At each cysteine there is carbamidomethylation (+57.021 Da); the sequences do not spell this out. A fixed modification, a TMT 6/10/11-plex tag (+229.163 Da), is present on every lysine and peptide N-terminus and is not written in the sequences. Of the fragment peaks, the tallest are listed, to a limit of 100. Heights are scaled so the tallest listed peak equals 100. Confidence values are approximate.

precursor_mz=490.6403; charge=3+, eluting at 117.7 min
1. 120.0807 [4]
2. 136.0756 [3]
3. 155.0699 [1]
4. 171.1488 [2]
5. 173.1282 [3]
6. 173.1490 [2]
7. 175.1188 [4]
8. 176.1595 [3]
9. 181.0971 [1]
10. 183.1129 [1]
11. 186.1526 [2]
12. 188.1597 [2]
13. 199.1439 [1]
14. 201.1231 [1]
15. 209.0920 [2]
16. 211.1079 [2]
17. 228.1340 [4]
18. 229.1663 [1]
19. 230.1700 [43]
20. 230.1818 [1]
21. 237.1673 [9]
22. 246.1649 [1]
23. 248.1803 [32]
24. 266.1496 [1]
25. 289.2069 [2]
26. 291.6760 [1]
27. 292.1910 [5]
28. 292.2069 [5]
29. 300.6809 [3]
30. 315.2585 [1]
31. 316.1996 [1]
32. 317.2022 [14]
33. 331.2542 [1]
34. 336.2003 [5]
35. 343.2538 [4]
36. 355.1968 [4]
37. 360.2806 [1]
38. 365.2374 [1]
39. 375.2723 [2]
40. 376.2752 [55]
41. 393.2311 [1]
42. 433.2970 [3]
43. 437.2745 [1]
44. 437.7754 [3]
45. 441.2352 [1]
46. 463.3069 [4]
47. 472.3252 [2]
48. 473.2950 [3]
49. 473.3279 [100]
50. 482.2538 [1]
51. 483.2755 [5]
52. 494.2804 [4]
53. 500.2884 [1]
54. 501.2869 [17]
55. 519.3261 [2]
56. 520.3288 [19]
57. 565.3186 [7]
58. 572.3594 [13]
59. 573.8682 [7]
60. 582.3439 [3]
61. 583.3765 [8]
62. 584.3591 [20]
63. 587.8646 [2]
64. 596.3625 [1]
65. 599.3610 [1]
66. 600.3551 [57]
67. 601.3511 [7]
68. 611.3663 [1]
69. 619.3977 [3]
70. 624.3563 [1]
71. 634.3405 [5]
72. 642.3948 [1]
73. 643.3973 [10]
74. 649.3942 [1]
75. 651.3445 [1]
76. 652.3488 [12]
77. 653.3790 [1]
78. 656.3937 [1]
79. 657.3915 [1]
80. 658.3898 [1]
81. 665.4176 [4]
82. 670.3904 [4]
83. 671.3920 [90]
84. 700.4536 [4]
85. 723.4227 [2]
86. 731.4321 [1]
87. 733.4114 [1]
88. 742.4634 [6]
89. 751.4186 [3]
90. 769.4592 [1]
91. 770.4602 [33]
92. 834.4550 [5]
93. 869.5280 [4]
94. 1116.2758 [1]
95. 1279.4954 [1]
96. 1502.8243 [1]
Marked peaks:
376.28,y1 +K
473.33,y2 +P
237.17,y2 2+
700.45,y4 +VQ
317.20,b1 +S
501.29,b3 +PS
600.36,b4 +V
671.39,b5 +A
770.46,b6 +V
869.53,b7 +V
583.38,y3-H2O
584.36,y3-NH3
483.28,b3-H2O
582.34,b4-H2O
653.38,b5-H2O
289.21,a1
473.30,a3
572.36,a4
643.40,a5
742.46,a6
171.15,internal-VV-CO
199.14,internal-VV
228.13,internal-VQ
355.20,internal-PSVA
230.17,cleaved tag
Rank 1: SPSVAVVQPK
Posterior probability: 99%
Modifications: only the fixed ones | Precursor mass error: -1.9 ppm | Matched intensity: 70% | Bond coverage: 8 of 9 | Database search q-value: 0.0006 | Neutral mass: 1468.899 Da | Order not shown by the fragments: P2-S3

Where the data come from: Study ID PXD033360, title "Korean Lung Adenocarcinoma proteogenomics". The sample originates from Homo sapiens. For digestion, trypsin was used. Note that the data were acquired on Q Exactive with HCD fragmentation.